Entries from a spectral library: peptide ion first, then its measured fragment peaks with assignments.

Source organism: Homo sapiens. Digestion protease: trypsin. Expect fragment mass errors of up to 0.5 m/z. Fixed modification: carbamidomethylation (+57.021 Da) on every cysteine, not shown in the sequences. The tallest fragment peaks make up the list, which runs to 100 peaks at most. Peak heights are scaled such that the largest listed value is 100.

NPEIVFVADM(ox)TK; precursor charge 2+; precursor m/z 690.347
Peak: 195.01 / 1,
Peak: 203.15 / 2,
Peak: 222.07 / 1,
Peak: 226.08 / 2,
Peak: 245.96 / 1,
Peak: 249.12 / 1,
Peak: 250.33 / 2,
Peak: 269.33 / 2,
Peak: 270.61 / 3,
Peak: 306.20 / 3,
Peak: 308.14 / 2,
Peak: 310.92 / 3,
Peak: 315.30 / 3,
Peak: 323.16 / 4 "b3-H2O",
Peak: 324.12 / 3,
Peak: 341.07 / 4,
Peak: 360.99 / 6,
Peak: 399.09 / 8,
Peak: 425.91 / 4,
Peak: 433.41 / 4,
Peak: 449.18 / 5,
Peak: 454.30 / 15 "b4",
Peak: 474.23 / 6,
Peak: 477.04 / 7,
Peak: 487.21 / 5,
Peak: 501.75 / 8,
Peak: 521.39 / 7,
Peak: 530.40 / 10,
Peak: 536.45 / 11 "b5-NH3",
Peak: 539.73 / 11,
Peak: 553.45 / 21 "b5",
Peak: 581.32 / 16 "y5",
Peak: 607.50 / 9,
Peak: 654.39 / 15,
Peak: 658.10 / 100,
Peak: 658.93 / 30,
Peak: 672.29 / 40,
Peak: 673.33 / 40,
Peak: 681.22 / 40 "p-H2O²⁺",
Peak: 744.54 / 4,
Peak: 764.55 / 6,
Peak: 766.54 / 5,
Peak: 768.06 / 7,
Peak: 772.28 / 6,
Peak: 799.56 / 6 "b7",
Peak: 806.35 / 6,
Peak: 827.54 / 37 "y7",
Peak: 828.40 / 12 "y7 13C",
Peak: 849.57 / 8,
Peak: 854.57 / 5,
Peak: 865.60 / 9,
Peak: 870.58 / 13 "b8",
Peak: 871.48 / 4 "b8 13C",
Peak: 901.92 / 5,
Peak: 908.84 / 4,
Peak: 926.57 / 32 "y8",
Peak: 927.62 / 9 "y8 13C",
Peak: 936.53 / 5,
Peak: 937.52 / 3,
Peak: 982.50 / 3,
Peak: 985.49 / 6 "b9",
Peak: 998.71 / 3,
Peak: 1006.51 / 2,
Peak: 1007.62 / 3,
Peak: 1018.68 / 6,
Peak: 1032.60 / 3,
Peak: 1039.51 / 15 "y9",
Peak: 1074.76 / 4,
Peak: 1082.89 / 6,
Peak: 1083.57 / 3,
Peak: 1093.64 / 2,
Peak: 1119.71 / 4,
Peak: 1121.52 / 3,
Peak: 1127.82 / 2,
Peak: 1150.58 / 3 "y10-H2O",
Peak: 1168.65 / 8 "y10",
Peak: 1169.36 / 2,
Peak: 1171.77 / 2,
Peak: 1179.73 / 1,
Peak: 1184.56 / 2,
Peak: 1189.61 / 1,
Peak: 1234.03 / 3,
Peak: 1234.65 / 1,
Peak: 1243.63 / 6,
Peak: 1302.74 / 2
Match probability: 99%

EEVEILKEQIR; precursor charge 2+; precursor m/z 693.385
Peak: 229.05 / 4,
Peak: 234.11 / 2,
Peak: 241.12 / 2,
Peak: 242.95 / 1,
Peak: 259.10 / 1,
Peak: 288.15 / 1,
Peak: 292.20 / 2,
Peak: 312.05 / 2,
Peak: 340.16 / 3 "b3-H2O",
Peak: 341.11 / 2,
Peak: 342.21 / 3,
Peak: 358.17 / 3 "b3",
Peak: 372.18 / 2,
Peak: 416.34 / 4 "y3",
Peak: 417.21 / 2,
Peak: 449.31 / 3,
Peak: 450.47 / 3,
Peak: 469.24 / 4 "b4-H2O",
Peak: 470.32 / 2,
Peak: 487.28 / 4 "b4",
Peak: 502.65 / 2,
Peak: 506.00 / 3,
Peak: 515.01 / 4 "y8²⁺",
Peak: 545.30 / 18 "y4",
Peak: 546.29 / 6 "y4 13C",
Peak: 563.35 / 3,
Peak: 564.51 / 27 "y9²⁺",
Peak: 582.44 / 4 "b5-H2O",
Peak: 600.37 / 4 "b5",
Peak: 629.17 / 6,
Peak: 662.14 / 9,
Peak: 673.41 / 25 "y5",
Peak: 674.59 / 10 "y5 13C",
Peak: 675.49 / 20,
Peak: 676.43 / 16,
Peak: 684.52 / 100 "p-H2O²⁺",
Peak: 685.42 / 9,
Peak: 769.60 / 2,
Peak: 786.51 / 29 "y6",
Peak: 787.55 / 14 "y6 13C",
Peak: 788.53 / 1,
Peak: 899.59 / 10 "y7",
Peak: 900.67 / 7 "y7 13C",
Peak: 901.71 / 1,
Peak: 913.58 / 1,
Peak: 939.48 / 1,
Peak: 952.62 / 1,
Peak: 953.54 / 2,
Peak: 970.66 / 2,
Peak: 971.56 / 2,
Peak: 1028.69 / 6 "y8",
Peak: 1029.61 / 6,
Peak: 1040.48 / 2,
Peak: 1041.57 / 1,
Peak: 1059.58 / 1,
Peak: 1110.72 / 1,
Peak: 1127.77 / 3 "y9",
Peak: 1128.67 / 1 "y9 13C",
Peak: 1153.62 / 6,
Peak: 1154.70 / 3,
Peak: 1240.55 / 1,
Peak: 1241.66 / 1
Match probability: 99%

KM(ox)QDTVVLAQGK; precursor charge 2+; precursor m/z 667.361
Peak: 195.18 / 1,
Peak: 225.24 / 2,
Peak: 253.38 / 2,
Peak: 258.93 / 1,
Peak: 276.24 / 2 "b2",
Peak: 292.25 / 3,
Peak: 314.20 / 2,
Peak: 323.26 / 2,
Peak: 331.37 / 1,
Peak: 332.38 / 2 "y3",
Peak: 352.42 / 2,
Peak: 375.45 / 2,
Peak: 388.37 / 1,
Peak: 390.97 / 1,
Peak: 403.37 / 2 "y4",
Peak: 409.47 / 2,
Peak: 416.42 / 2,
Peak: 432.95 / 1,
Peak: 455.31 / 3,
Peak: 457.35 / 2,
Peak: 480.85 / 2,
Peak: 488.66 / 4,
Peak: 502.19 / 2,
Peak: 509.16 / 3,
Peak: 516.54 / 6 "y5",
Peak: 519.39 / 2,
Peak: 559.18 / 3,
Peak: 573.58 / 5,
Peak: 585.11 / 3,
Peak: 595.63 / 4,
Peak: 623.29 / 6,
Peak: 626.43 / 10,
Peak: 627.19 / 12,
Peak: 635.45 / 100,
Peak: 636.12 / 26,
Peak: 649.34 / 6,
Peak: 650.16 / 12,
Peak: 659.22 / 15,
Peak: 701.53 / 4 "b6-H2O",
Peak: 720.31 / 2,
Peak: 747.33 / 1,
Peak: 754.79 / 2,
Peak: 756.59 / 1,
Peak: 765.28 / 2,
Peak: 770.97 / 3,
Peak: 779.14 / 1,
Peak: 802.43 / 2,
Peak: 815.54 / 13 "y8",
Peak: 816.46 / 2 "y8 13C",
Peak: 828.60 / 2,
Peak: 841.98 / 3,
Peak: 859.70 / 6,
Peak: 867.54 / 1,
Peak: 874.12 / 10,
Peak: 898.44 / 2,
Peak: 909.86 / 1,
Peak: 913.02 / 1,
Peak: 930.73 / 6 "y9",
Peak: 932.73 / 3,
Peak: 938.47 / 3,
Peak: 984.70 / 2,
Peak: 986.57 / 2,
Peak: 1002.83 / 2,
Peak: 1008.43 / 3,
Peak: 1021.49 / 2,
Peak: 1030.33 / 1,
Peak: 1041.99 / 1,
Peak: 1058.95 / 5,
Peak: 1059.96 / 1,
Peak: 1096.65 / 2,
Peak: 1113.00 / 4,
Peak: 1130.60 / 2,
Peak: 1141.79 / 6,
Peak: 1142.80 / 4,
Peak: 1187.45 / 1,
Peak: 1188.54 / 1,
Peak: 1205.76 / 9 "y11",
Peak: 1206.58 / 4 "y11 13C"
Match probability: 99%